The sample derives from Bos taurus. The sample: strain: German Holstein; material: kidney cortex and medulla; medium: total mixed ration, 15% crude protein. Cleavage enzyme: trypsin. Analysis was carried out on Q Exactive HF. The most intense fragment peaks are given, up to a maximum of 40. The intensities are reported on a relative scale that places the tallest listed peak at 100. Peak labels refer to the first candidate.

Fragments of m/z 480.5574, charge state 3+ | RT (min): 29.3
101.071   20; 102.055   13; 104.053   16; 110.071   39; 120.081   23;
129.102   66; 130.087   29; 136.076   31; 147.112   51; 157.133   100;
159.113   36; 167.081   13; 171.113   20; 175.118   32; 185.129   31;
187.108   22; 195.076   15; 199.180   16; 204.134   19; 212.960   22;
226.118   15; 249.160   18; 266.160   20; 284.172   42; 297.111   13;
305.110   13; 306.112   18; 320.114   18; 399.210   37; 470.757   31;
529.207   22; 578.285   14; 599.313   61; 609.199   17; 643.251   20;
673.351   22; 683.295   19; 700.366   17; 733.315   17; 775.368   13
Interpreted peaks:
ion	m/z
y1+	147.11
y2+	284.17
y5+	599.31
y6+	700.37
y7++	399.21
b6+	643.25
y1-H2O+	129.10
y1-NH3+	130.09
y2-H2O+	266.16
b2-NH3+	195.08
internal PQMGD	529.21
Q immonium	101.07
M immonium	104.05
H immonium	110.07
Assignment: NPQMGDPTSLDHK
Reliability: highly likely, 90%
Chemical formula: C59H94N18O22S; Precursor mass error: -0.5 ppm; Matched intensity: 43%; From protein: Formin binding protein 1 (FNBP1, G5E6K6); Location: 473-485; Organism: Bos taurus